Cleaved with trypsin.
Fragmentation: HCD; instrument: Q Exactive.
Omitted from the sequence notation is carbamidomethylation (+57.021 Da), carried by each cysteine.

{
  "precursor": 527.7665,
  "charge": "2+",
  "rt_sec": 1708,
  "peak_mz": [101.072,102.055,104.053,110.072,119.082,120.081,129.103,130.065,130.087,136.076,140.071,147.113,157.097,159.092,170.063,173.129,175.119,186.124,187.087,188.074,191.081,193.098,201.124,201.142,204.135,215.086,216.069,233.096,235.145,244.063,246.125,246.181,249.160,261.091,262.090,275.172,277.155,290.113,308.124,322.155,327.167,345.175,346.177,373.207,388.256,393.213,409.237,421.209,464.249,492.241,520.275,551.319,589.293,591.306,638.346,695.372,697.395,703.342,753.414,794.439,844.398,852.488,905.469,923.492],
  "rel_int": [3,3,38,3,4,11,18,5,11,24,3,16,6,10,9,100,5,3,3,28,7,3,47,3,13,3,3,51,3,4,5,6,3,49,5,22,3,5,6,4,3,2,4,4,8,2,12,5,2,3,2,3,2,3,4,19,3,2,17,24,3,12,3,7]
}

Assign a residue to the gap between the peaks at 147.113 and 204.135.
The spacing comes out at 57.022. That corresponds to glycine (G), residue mass 57.021.

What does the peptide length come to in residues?
The peptide has 10 residues.

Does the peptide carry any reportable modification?
No reportable modification.

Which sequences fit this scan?
MEVGSYLAGK
Chance of being right: 99%
Runners-up: n/a

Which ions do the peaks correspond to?
y1 147.11 | y2 204.14 | y3 275.17 | y4 388.26 | y5 551.32 | y6 638.35 | y7 695.37 | y8 794.44 | y9 923.49 | b2 261.09 | y1-H2O 129.10 | y1-NH3 130.09 | y2-H2O 186.12 | y9-H2O 905.47 | a2 233.10 | internal VG 157.10 | internal YL-CO 249.16 | internal YL 277.16 | internal GSY-H2O 290.11 | internal GSY 308.12 | internal GSYL 421.21 | imm. E 102.06 | imm. M 104.05 | imm. Y 136.08

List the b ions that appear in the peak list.
b2.

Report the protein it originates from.
Glutathione S-transferase A (GSTA, B9EM96), residues 154 to 163.

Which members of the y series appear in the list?
y1, y2, y3, y4, y5, y6, y7, y8 and y9.